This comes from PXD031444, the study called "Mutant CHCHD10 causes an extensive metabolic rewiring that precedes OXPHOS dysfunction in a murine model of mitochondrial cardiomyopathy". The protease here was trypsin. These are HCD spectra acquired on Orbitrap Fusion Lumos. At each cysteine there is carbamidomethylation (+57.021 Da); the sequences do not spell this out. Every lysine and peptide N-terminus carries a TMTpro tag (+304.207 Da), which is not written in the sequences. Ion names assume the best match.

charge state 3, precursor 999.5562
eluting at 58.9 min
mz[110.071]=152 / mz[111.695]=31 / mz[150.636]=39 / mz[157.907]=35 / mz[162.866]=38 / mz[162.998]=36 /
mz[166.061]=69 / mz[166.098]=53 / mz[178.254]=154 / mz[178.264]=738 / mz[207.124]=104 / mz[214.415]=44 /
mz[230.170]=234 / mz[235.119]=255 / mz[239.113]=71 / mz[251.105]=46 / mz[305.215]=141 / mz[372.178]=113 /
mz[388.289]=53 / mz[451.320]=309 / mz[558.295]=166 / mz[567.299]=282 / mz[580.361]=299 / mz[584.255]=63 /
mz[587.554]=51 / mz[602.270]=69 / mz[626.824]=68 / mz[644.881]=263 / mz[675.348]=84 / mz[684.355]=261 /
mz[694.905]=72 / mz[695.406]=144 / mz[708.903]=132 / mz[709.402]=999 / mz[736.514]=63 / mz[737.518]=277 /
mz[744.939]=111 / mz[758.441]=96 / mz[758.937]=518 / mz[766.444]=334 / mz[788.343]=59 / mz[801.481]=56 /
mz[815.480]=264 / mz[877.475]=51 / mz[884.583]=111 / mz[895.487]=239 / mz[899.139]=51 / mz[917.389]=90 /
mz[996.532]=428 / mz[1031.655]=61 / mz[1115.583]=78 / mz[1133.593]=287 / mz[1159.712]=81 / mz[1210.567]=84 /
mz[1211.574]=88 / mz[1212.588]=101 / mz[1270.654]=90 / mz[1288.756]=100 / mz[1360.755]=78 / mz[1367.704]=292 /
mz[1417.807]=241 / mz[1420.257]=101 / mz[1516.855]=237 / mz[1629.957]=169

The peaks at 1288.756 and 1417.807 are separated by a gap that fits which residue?
A difference of 129.051 is observed; it matches glutamate (E), residue mass 129.043.

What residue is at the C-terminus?
Lysine, i.e. K.

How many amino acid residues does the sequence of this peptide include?
16 amino acid residues.

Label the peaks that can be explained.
{"451.320": "y1 +K", "580.361": "y2 +E", "766.444": "y3 +W", "895.487": "y4 +E", "996.532": "y5 +T", "1133.593": "y6 +H", "567.299": "y6++", "1270.654": "y7 +H", "1367.704": "y8 +P", "684.355": "y8++", "737.518": "b1 +K", "884.583": "b2 +F", "1031.655": "b3 +F", "1159.712": "b4 +Q", "1288.756": "b5 +E", "644.881": "b5++", "1417.807": "b6 +E", "709.402": "b6++", "1516.855": "b7 +V", "758.937": "b7++", "1629.957": "b8 +I", "815.480": "b8++", "877.475": "y4-H2O", "1115.583": "y6-H2O", "558.295": "y6-H2O++", "626.824": "y7-H2O++", "675.348": "y8-H2O++", "207.124": "PH-CO internal", "235.119": "PH internal", "239.113": "HT internal", "372.178": "PHH internal", "602.270": "PHHTE internal", "788.343": "PHHTEW internal", "110.071": "immonium H", "305.215": "whole tag"}

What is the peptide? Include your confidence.
KFFQEEVIPHHTEWEK (prob. 0.99)

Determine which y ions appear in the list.
y1, y2, y3, y4, y5, y6, y7 and y8.

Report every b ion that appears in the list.
b1, b2, b3, b4, b5, b6, b7 and b8.

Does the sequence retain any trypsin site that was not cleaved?
It contains 1, located after K1.